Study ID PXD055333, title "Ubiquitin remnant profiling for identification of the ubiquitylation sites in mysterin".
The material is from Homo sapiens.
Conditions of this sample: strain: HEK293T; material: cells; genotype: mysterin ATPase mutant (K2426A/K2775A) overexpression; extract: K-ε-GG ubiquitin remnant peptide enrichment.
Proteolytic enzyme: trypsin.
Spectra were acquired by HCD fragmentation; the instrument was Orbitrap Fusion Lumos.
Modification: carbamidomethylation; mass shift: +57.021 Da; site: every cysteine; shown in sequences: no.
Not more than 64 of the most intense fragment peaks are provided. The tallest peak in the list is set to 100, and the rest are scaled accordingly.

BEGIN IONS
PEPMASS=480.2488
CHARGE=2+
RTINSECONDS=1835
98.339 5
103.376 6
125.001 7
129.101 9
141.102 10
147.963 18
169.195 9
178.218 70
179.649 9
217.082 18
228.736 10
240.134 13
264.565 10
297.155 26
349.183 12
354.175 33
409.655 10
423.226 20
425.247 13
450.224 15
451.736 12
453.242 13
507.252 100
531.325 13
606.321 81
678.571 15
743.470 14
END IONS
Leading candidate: (pyro)-QK(gg)VGTSSR (firm)
Mods: cyclisation to pyroglutamate on the N-terminus and a diglycine remnant of ubiquitin on K2
Elemental formula: C38H66N14O15
Mass error: -0.2 ppm
Share of listed intensity explained: 51%
Protein: E3 ubiquitin-protein ligase makorin-1 (MKRN1, Q9UHC7)
Taxon: Homo sapiens
Stretches of unproven order: Q1-K2, S6-R8
Fragment ions: y3 349.183; y4 450.224; y5 507.252; y6 606.321; b2 354.175; b3 453.242; b5-18^2 297.155; a3 425.247